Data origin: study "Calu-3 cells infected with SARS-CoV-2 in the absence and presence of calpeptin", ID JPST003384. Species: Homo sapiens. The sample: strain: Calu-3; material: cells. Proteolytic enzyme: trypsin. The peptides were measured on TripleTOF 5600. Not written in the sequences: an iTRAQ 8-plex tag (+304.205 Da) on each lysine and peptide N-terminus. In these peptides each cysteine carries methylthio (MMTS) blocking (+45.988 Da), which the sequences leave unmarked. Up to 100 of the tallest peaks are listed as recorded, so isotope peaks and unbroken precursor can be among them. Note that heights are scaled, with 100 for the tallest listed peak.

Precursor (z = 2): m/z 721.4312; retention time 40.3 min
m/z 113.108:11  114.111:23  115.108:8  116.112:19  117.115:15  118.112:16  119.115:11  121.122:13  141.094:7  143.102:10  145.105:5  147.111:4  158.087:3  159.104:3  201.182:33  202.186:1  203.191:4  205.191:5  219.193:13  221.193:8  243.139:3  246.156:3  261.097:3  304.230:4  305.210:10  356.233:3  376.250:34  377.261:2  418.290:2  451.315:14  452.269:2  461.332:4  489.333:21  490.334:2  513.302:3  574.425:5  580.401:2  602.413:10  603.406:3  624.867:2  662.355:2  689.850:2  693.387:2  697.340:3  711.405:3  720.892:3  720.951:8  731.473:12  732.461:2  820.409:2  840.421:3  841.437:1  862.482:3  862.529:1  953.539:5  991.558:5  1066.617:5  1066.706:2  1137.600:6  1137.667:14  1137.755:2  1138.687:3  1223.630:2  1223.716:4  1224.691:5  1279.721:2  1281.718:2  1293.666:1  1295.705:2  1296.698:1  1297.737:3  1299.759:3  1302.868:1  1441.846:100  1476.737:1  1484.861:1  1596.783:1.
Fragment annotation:
y1: 451.315
y3: 711.405
y5: 953.539
y6: 1066.617
b1: 376.250
b2: 489.333
b3: 602.413
b4: 731.473
b6: 991.558
y3-H2O: 693.387
a2: 461.332
a3: 574.425
reporter: 113.108
reporter: 114.111
reporter: 115.108
reporter: 116.112
reporter: 117.115
reporter: 118.112
reporter: 119.115
reporter: 121.122
b2 isotope: 490.334
Call: ALIEMEK (confidence 0.85)
Modified residues: only the fixed ones
Chemical formula: C50[13C]14H112N14[15N]2O18S
Monoisotopic mass: 1440.8472 Da
Mass error: +0.5 ppm
Explained intensity: 42%
Protein's organism: Homo sapiens